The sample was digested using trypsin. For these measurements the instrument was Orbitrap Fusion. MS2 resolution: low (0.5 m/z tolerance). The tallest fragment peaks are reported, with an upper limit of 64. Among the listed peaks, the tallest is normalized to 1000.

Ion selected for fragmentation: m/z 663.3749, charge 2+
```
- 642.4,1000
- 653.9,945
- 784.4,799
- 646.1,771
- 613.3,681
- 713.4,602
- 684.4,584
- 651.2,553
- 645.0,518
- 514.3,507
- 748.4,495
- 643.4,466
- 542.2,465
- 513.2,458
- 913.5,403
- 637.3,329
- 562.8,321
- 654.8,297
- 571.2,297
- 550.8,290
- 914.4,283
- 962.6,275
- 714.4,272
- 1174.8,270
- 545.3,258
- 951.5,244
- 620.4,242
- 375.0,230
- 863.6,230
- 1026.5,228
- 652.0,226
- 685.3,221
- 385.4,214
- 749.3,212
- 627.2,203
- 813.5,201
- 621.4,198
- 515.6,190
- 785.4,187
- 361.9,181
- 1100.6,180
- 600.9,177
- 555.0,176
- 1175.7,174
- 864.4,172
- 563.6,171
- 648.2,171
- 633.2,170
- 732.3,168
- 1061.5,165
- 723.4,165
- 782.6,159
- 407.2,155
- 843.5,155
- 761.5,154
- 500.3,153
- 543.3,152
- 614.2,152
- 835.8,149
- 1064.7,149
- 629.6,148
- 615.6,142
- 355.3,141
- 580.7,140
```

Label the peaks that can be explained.
545.3 [y5+] | 642.4 [y6+] | 713.4 [y7+] | 784.4 [y8+] | 913.5 [y9+] | 1026.5 [y10+] | 542.2 [b5+] | 613.3 [b6+] | 684.4 [b7+] | 951.5 [b10+] | 1064.7 [b11+] | 653.9 [p-H2O++] | 543.3 [b5+ M+1] | 614.2 [b6+ M+1] | 643.4 [y6+ M+1] | 685.3 [b7+ M+1] | 714.4 [y7+ M+1] | 785.4 [y8+ M+1] | 914.4 [y9+ M+1]

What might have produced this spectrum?
LADLEAAPAVLSR
Estimated probability: 0.99
Also possible: none in contention

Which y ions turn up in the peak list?
y5, y6, y7, y8, y9 and y10.

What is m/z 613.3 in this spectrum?
At m/z 613.3 the ion is b6+, which denotes the first 6 residues (LADLEA), charge 1+.

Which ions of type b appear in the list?
b5, b6, b7, b10 and b11.

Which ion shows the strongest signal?
The peak at m/z 642.4 is y6+: the last 6 residues (PAVLSR), charge 1+.